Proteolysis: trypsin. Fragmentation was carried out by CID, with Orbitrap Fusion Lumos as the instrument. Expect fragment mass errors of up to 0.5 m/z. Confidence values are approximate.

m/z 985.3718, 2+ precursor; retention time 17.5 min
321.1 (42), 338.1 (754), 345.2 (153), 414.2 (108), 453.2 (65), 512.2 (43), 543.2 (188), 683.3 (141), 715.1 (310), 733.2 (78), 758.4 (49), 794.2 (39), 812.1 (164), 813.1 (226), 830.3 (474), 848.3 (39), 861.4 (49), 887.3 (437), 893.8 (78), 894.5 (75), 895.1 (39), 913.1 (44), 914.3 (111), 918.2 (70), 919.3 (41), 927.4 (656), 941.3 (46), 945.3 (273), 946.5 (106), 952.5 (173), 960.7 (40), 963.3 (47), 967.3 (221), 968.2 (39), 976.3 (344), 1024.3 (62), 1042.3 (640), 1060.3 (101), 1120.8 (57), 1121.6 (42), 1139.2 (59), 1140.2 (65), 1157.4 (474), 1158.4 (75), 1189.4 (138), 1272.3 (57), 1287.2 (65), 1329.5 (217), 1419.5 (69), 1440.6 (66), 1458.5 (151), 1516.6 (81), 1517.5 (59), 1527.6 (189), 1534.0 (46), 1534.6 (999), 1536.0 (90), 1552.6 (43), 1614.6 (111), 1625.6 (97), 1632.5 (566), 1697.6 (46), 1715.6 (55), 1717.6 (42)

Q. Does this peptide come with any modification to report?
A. Yes, list a TMT 6/10/11-plex tag on the N-terminus and phosphorylation on S2.

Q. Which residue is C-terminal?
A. Arginine, R.

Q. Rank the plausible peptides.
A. (tmt)-DS(ph)EGDDTEETEDYR
Certainty: 99%
Other possibilities: n/a

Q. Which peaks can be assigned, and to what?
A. 338.1: y2+ | 453.2: y3+ | 683.3: y5+ | 812.1: y6+ | 941.3: y7+ | 1042.3: y8+ | 1157.4: y9+ | 1272.3: y10+ | 1329.5: y11+ | 1458.5: y12+ | 1625.6: y13+ | 345.2: b1+ | 512.2: b2+ | 813.1: b5+ | 1287.2: b9+ | 1632.5: b12+ | 321.1: y2-NH3+ | 794.2: y6-H2O+ | 1024.3: y8-H2O+ | 1440.6: y12-H2O+ | 1527.6: y13-H3PO4+ | 414.2: b2-H3PO4+ | 543.2: b3-H3PO4+ | 715.1: b5-H3PO4+ | 830.3: b6-H3PO4+ | 1060.3: b8-H3PO4+ | 1189.4: b9-H3PO4+ | 1419.5: b11-H3PO4+ | 1534.6: b12-H3PO4+ | 1614.6: b12-H2O+ | 1697.6: b13-H3PO4+ | 976.3: p-H2O++